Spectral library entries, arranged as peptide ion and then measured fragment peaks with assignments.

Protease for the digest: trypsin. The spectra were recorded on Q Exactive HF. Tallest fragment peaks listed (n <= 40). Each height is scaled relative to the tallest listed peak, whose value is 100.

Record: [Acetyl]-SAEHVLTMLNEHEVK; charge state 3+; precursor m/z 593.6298
355.068=100
136.075=66
110.071=58 imm(H)
120.080=58
762.376=55 b7-H2O+
566.255=45 b5+
467.186=44 b4+
129.102=42 y1-H2O+
285.009=39
755.365=37 y6+
104.053=35 imm(M)
229.154=35 y2-NH3+
147.112=32 y1+
679.339=28 b6+
193.097=26
780.387=25 b7+
299.060=24
658.370=24
239.093=24
130.086=23 y1-NH3+
868.448=22 y7+
246.180=20 y2+
175.118=20
1076.511=20
131.081=20
221.088=19
216.097=18
267.107=18 EH internal
159.076=18
512.281=18 y4+
191.117=14
235.105=13
207.112=13
893.415=13 b8-H2O+
130.065=13
524.237=12
292.128=12
159.091=11
102.055=11 a1+
294.180=11
Assignment confidence: high, 99%